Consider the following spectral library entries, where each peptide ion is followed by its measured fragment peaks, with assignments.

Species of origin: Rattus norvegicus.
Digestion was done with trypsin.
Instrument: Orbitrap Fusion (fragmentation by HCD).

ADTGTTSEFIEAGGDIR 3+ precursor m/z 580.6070
765.359 ; intensité 100 | 717.353 ; intensité 88 y7 | 588.310 ; intensité 74 y6 | 517.273 ; intensité 74 y5 | 288.203 ; intensité 69 y2
120.081 ; intensité 48 Imm-F | 368.229 ; intensité 38 | 892.369 ; intensité 24 b9-H2O | 910.374 ; intensité 19 b9 | 745.303 ; intensité 19 b8-H2O
155.081 ; intensité 18 | 830.444 ; intensité 17 y8 | 283.140 ; intensité 17 | 448.227 ; intensité 16 | 553.345 ; intensité 16
949.506 ; intensité 15 | 451.192 ; intensité 15 | 935.461 ; intensité 14 | 396.226 ; intensité 14 | 127.087 ; intensité 14
460.249 ; intensité 13 y4 | 699.339 ; intensité 12 y7-H2O | 763.303 ; intensité 12 b8 | 1006.490 ; intensité 12 | 115.087 ; intensité 11
878.453 ; intensité 11 | 266.114 ; intensité 11 | 874.354 ; intensité 10 | 226.117 ; intensité 10 | 187.071 ; intensité 10 b2
727.294 ; intensité 10 | 394.172 ; intensité 9 | 136.076 ; intensité 9 | 243.133 ; intensité 8 int. IE | 259.141 ; intensité 8 y5^2+
175.119 ; intensité 8 y1 | 185.165 ; intensité 8 | 676.377 ; intensité 8 | 337.152 ; intensité 7 | 141.066 ; intensité 7
Certainty: 99%

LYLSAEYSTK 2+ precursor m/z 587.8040
249.160 ; intensité 100 a2 | 898.450 ; intensité 94 y8 | 136.076 ; intensité 75 Imm-Y | 785.367 ; intensité 68 y7 | 277.154 ; intensité 53 b2
498.251 ; intensité 20 y4 | 698.331 ; intensité 19 y6 | 1061.516 ; intensité 19 y9 | 335.192 ; intensité 11 y3 | 627.300 ; intensité 8 y5
201.124 ; intensité 6 int. LS | 779.335 ; intensité 6 | 127.087 ; intensité 6 | 129.103 ; intensité 5 y1-H2O | 155.081 ; intensité 5
579.279 ; intensité 5 | 181.098 ; intensité 5 | 880.448 ; intensité 5 y8-H2O | 147.113 ; intensité 5 y1 | 186.087 ; intensité 5
992.489 ; intensité 5 | 650.317 ; intensité 5 | 765.357 ; intensité 5 | 248.160 ; intensité 4 y2 | 921.450 ; intensité 4
257.124 ; intensité 4 | 288.119 ; intensité 4 int. SAE | 171.076 ; intensité 4 | 283.140 ; intensité 4 | 451.177 ; intensité 4
414.236 ; intensité 4 | 215.138 ; intensité 3 | 770.382 ; intensité 3 | 564.265 ; intensité 3 | 169.061 ; intensité 3
136.062 ; intensité 3 | 226.119 ; intensité 3 | 715.340 ; intensité 3 | 243.136 ; intensité 3 | 368.229 ; intensité 3
Certainty: 99%

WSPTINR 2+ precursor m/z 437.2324
600.346 ; intensité 100 y5 | 300.677 ; intensité 48 y5^2+ | 130.065 ; intensité 36 | 159.092 ; intensité 30 Imm-W | 687.377 ; intensité 26 y6
257.092 ; intensité 22 | 503.293 ; intensité 22 y4 | 175.119 ; intensité 15 y1 | 120.081 ; intensité 14 | 246.124 ; intensité 14 a2
742.387 ; intensité 13 | 371.697 ; intensité 12 | 156.081 ; intensité 10 | 170.061 ; intensité 9 | 110.071 ; intensité 9
402.246 ; intensité 9 y3 | 274.118 ; intensité 8 b2 | 289.162 ; intensité 7 y2 | 228.113 ; intensité 7 | 288.203 ; intensité 7
850.524 ; intensité 7 | 187.143 ; intensité 7 | 129.102 ; intensité 6 | 530.308 ; intensité 6 | 201.102 ; intensité 5
174.091 ; intensité 5 | 513.270 ; intensité 5 | 171.114 ; intensité 5 | 646.365 ; intensité 4 | 670.397 ; intensité 4
159.077 ; intensité 4 | 147.112 ; intensité 4 | 582.341 ; intensité 4 y5-H2O | 132.080 ; intensité 4 | 419.717 ; intensité 4
171.077 ; intensité 4 | 229.095 ; intensité 4 | 660.345 ; intensité 4 | 185.166 ; intensité 4 | 583.332 ; intensité 4
Certainty: 99%